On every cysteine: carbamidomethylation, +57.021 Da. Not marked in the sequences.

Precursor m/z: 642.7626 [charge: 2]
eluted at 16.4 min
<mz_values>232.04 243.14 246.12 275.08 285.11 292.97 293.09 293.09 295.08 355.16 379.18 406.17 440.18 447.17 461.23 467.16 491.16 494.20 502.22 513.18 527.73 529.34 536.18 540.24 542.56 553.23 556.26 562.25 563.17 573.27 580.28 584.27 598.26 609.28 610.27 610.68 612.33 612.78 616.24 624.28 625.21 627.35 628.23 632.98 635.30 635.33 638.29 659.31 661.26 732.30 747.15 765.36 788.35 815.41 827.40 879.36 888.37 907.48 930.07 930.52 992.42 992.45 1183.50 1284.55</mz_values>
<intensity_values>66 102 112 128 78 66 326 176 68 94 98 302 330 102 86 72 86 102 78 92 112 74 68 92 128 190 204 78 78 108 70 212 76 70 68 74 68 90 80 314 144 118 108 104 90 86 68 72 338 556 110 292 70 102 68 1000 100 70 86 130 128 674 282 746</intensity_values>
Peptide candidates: {"NKECEAFICN": "probable"}
Theoretical neutral mass: 1283.5275 Da
Precursor error: -13.1 ppm
Matched intensity: 36%
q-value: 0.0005
Organism: Homo sapiens
Ion assignments: {"293.09": "y(2)", "624.28": "y(5)", "243.14": "b(2)", "661.26": "b(5)", "732.30": "b(6)", "879.36": "b(7)", "440.18": "b(7)++", "992.45": "b(8)", "275.08": "y(2)-H2O", "355.16": "b(3)-NH3"}

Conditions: The enzyme used for digestion was trypsin.